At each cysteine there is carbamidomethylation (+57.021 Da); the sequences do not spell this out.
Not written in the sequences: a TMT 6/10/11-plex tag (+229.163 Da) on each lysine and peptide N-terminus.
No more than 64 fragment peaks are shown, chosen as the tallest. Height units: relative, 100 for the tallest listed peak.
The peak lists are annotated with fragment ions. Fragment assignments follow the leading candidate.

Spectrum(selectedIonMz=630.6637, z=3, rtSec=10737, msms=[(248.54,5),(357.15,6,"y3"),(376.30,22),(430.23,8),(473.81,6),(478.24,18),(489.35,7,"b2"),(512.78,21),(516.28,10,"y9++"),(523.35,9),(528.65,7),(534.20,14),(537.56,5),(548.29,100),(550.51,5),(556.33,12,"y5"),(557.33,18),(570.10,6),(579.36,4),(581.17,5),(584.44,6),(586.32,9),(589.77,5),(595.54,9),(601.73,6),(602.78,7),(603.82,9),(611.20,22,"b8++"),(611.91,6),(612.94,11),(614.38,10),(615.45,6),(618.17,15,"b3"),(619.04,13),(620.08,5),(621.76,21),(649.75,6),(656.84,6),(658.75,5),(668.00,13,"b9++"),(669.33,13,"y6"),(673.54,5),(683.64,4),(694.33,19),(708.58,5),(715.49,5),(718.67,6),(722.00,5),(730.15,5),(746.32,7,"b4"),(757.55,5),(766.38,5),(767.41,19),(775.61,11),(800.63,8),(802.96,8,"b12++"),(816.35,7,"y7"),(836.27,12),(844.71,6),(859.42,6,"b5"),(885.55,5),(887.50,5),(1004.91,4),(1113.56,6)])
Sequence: QMEQISQFLQAAE[Dehydrated]R
Conf.: toss-up

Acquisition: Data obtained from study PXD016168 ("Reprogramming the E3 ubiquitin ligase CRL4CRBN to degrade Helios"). The sample was taken from Homo sapiens. Sample details: run type: fraction series; strain: Jurkat; material: cells; health: T-cell acute lymphoblastic leukemia cell line; time: 4 hours; tmt channels: vehicle (DMSO) x3, ALV1 1 µM, ALV2 1 µM; fraction: 1. Protein digestion was performed with trypsin. MS/MS on Orbitrap Fusion Lumos, fragmentation by CID. Low-resolution MS/MS; allow 0.5 m/z on fragment masses.